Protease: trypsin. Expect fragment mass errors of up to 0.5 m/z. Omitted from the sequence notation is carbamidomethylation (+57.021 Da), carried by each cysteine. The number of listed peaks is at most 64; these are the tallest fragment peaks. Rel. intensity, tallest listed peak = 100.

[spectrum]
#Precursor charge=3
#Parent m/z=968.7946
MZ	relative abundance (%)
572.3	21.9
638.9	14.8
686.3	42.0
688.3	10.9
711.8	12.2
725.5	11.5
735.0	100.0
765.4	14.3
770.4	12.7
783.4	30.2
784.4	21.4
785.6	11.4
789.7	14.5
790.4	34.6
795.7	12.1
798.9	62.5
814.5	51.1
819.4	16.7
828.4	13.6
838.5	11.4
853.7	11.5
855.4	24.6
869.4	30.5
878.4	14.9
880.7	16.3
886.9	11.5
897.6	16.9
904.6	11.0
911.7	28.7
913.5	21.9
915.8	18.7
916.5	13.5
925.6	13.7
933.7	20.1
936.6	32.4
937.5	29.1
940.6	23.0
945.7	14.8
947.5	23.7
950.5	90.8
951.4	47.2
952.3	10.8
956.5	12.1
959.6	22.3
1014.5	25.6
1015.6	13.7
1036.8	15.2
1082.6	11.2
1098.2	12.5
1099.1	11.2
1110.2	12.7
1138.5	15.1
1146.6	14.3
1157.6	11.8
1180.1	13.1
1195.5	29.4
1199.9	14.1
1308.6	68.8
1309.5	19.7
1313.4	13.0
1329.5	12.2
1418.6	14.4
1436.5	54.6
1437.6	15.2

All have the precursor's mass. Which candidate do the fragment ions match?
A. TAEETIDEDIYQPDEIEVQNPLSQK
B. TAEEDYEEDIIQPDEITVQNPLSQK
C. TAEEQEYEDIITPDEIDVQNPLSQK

The answer is B.

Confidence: 99%
Identified fragments:
572.3  y5
814.5  y7
913.5  y8
1014.5  y9
735.0  y13 2+
798.9  y14 2+
855.4  y15 2+
1180.1  y20 2+
838.5  b7
1082.6  b9
1195.5  b10
1308.6  b11
1436.5  b12
1110.2  b19 2+
686.3  y6 or y12 2+
1015.6  y9 13C
1309.5  b11 13C
1437.6  b12 13C